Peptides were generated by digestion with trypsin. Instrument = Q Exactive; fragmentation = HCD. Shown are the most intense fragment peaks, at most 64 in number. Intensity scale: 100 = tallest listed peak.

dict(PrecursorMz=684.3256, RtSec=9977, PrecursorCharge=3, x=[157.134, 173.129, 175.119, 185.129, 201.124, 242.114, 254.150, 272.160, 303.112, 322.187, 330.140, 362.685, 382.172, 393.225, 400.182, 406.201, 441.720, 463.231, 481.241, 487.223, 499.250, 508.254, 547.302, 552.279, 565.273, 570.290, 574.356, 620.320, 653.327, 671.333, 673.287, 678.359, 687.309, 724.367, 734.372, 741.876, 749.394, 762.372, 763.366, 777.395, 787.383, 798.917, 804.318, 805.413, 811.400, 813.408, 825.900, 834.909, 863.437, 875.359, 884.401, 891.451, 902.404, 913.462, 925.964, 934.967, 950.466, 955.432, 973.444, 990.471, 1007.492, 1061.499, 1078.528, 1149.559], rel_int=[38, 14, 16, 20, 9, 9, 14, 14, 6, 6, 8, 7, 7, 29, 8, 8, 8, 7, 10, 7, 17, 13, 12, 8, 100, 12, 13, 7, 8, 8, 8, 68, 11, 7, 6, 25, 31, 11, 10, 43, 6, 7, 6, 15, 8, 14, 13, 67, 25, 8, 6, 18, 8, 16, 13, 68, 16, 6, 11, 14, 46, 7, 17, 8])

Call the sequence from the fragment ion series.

The 3+ precursor at m/z 684.3256 corresponds to a neutral mass of 2049.955 Da.

Beginning at water plus a proton (19.018), read the y ions from the C-terminus:
y1 175.119: +156.101 = R
y2 322.187: +147.068 = F
y3 393.225: +71.038 = A
y4 508.254: +115.029 = D
y5 565.273: +57.019 = G
y6 678.359: +113.086 = L/I
y7 749.394: +71.035 = A
y8 863.437: +114.043 = N
y9 950.466: +87.029 = S
y10 1007.492: +57.026 = G
y11 1078.528: +71.036 = A
y12 1149.559: +71.031 = A
Step from the last y ion to MH+: 901.40 = unidentified residues

Starting from a proton (1.007), the b series reads from the N-terminus:
b ion 242.114: +241.107 = unidentified residues
b ion 400.182: +158.068 = a mass that would fit A + S, or G + T
b ion 499.250: +99.068 = V
b ion 570.290: +71.040 = A
b ion 671.333: +101.043 = T
b ion 902.404: +231.071 = a mass that would fit A + C(+57.02)
b ion 973.444: +71.040 = A

These steps get as far as <241.107><158.068>VAT<231.071>AAGSNALGDAFR, leaving the gaps open. L = Leu or Ile.

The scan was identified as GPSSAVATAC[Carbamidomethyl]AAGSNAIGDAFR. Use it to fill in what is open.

241.107: GPS, 241.106 by calculation
158.068: SA, 158.069 by calculation
231.071: AC[Carbamidomethyl], 231.068 by calculation
Peptide mass: 2049.954 Da (calculated).

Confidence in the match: secure
Marked peaks:
175.119: y1 +R
322.187: y2 +F
393.225: y3 +A
508.254: y4 +D
565.273: y5 +G
678.359: y6 +I
749.394: y7 +A
863.437: y8 +N
950.466: y9 +S
1007.492: y10 +G
1078.528: y11 +A
1149.559: y12 +A
242.114: b3 +GPS
400.182: b5 +SA
499.250: b6 +V
570.290: b7 +A
671.333: b8 +T
902.404: b10 +AC[Carbamidomethyl]
973.444: b11 +A
990.471: y10-NH3
1061.499: y11-NH3
382.172: b5-H2O
481.241: b6-H2O
552.279: b7-H2O
653.327: b8-H2O
724.367: b9-H2O
884.401: b10-H2O
955.432: b11-H2O
157.134: int. AI-CO
185.129: int. AI
254.150: int. VAT-H2O
272.160: int. VAT
303.112: int. AC[Carbamidomethyl]A
330.140: int. AGSN